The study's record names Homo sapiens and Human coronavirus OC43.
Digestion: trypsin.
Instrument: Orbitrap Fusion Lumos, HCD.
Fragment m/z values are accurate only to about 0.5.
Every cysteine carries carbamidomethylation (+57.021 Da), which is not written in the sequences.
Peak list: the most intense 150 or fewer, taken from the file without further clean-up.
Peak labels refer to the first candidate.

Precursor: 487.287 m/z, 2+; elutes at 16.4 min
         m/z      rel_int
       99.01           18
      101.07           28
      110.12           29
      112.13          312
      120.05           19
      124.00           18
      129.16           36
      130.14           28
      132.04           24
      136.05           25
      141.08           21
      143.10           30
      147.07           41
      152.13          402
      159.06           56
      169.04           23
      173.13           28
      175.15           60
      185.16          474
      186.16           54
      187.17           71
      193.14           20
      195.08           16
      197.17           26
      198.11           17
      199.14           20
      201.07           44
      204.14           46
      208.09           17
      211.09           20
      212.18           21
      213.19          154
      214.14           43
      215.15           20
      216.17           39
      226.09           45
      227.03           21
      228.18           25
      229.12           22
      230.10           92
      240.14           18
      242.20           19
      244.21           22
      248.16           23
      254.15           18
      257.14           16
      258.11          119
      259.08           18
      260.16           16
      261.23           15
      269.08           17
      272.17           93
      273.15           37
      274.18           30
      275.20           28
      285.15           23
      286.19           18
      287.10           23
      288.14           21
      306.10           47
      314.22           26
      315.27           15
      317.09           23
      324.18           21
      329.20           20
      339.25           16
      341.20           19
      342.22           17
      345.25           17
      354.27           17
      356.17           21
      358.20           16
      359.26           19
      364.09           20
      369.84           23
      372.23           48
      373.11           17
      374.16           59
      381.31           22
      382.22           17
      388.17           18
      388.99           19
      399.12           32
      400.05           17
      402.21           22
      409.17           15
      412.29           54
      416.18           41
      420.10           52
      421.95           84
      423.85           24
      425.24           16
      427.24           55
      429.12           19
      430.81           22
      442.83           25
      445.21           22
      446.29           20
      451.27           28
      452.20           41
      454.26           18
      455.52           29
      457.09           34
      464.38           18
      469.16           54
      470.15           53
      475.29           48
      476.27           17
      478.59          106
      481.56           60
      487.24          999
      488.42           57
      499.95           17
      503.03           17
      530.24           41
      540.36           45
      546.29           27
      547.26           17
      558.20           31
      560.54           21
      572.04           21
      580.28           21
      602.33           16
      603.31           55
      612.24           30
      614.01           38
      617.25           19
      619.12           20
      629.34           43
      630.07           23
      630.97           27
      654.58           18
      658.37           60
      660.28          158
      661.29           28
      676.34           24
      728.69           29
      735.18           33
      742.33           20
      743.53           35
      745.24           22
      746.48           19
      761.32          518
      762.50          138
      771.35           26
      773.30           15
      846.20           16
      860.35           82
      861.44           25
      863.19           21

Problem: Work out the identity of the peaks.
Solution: y1 at 147.07, y2 at 204.14, y3 at 317.09, y4 at 374.16, y5 at 475.29, y6 at 546.29, y7 at 603.31, y8 at 660.28, y9 at 761.32, y10 at 860.35, b2 at 213.19, b3 at 314.22, b2-H2O at 195.08, a2 at 185.16, a8 at 629.34, y5 13C at 476.27, y8 13C at 661.29, y9 13C at 762.50, y10 13C at 861.44

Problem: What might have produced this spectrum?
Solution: IVTGGATGIGK
Match confidence: 99%

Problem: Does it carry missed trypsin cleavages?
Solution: No missed sites.

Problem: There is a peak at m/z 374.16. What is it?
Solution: The ion y4 gives the peak at m/z 374.16; it corresponds to the last 4 residues (GIGK), charge 1+.

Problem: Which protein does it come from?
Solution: Peroxisomal trans-2-enoyl-CoA reductase (PECR, Q9BY49, Homo sapiens), residues 22 to 32.

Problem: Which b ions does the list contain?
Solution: b2 and b3.